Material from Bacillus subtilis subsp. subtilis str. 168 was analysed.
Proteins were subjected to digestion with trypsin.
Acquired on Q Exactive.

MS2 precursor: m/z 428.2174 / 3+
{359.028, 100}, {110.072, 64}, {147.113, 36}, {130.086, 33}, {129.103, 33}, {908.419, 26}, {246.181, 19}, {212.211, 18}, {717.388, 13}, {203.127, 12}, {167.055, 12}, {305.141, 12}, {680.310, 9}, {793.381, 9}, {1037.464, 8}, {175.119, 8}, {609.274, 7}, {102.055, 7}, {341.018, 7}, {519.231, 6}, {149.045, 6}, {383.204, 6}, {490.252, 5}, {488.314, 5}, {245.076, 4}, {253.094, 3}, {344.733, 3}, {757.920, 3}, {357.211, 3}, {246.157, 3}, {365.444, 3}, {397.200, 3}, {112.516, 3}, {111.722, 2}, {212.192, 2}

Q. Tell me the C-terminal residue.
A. Residue: lysine (K).

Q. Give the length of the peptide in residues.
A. The peptide has 11 residues.

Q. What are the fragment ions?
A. y_1+ = 147.113, y_2+ = 246.181, y_4+ = 490.252, b_5+ = 609.274, b_5++ = 305.141, b_6+ = 680.310, b_7++ = 397.200, b_8+ = 908.419, b_9+ = 1037.464, b_9++ = 519.231, y_1-H2O+ = 129.103, y_1-NH3+ = 130.086, y_3-H2O+ = 357.211, int(ED) = 245.076, E immonium = 102.055, H immonium = 110.072

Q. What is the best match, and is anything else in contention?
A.
- HAREDAIN(+0.98)EVK - 99%

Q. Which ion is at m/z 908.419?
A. At m/z 908.419 the ion is b_8+, which denotes the first 8 residues (HAREDAIN), charge 1+.

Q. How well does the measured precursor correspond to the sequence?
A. Calculated m/z: 428.2177; error: -0.7 ppm.